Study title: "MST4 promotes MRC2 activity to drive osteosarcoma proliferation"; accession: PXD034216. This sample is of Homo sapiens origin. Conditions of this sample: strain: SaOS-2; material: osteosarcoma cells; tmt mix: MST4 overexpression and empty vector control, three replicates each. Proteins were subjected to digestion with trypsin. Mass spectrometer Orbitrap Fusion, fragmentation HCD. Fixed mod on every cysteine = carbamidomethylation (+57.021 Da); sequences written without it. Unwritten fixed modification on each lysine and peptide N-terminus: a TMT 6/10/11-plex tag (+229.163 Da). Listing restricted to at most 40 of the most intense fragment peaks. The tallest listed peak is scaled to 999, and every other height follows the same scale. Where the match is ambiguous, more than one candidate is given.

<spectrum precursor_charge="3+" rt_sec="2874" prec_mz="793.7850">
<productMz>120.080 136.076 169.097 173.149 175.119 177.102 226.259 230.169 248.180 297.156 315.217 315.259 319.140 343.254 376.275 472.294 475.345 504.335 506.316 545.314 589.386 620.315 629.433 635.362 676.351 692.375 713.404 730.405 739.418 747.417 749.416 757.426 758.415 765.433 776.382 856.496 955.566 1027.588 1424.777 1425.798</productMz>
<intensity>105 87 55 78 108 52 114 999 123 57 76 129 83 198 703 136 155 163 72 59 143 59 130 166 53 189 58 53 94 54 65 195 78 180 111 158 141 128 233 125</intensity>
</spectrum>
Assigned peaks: {"y1": 175.12, "y3": 629.43, "y3^2+": 315.22, "y6": 1027.59, "y10": 1424.78, "b1": 343.25, "b2": 472.29, "b5": 757.43, "b6": 856.50, "b7": 955.57, "b5-18": 739.42, "a1": 315.26, "int PAQ": 297.16, "whole tag": 230.17}
Peptide: IEPSTVVPAQTPWDKPR
Confidence: very high, 99%
Precursor mass error: -1.3 ppm | Backbone bonds with an ion: 8 of 16 | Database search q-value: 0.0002 | Protein match: Presequence protease, mitochondrial (PITRM1, Q5JRX3) | Protein's organism: Homo sapiens | Order not shown by the fragments: P3-T5, P8-T11, P12-D14, K15-P16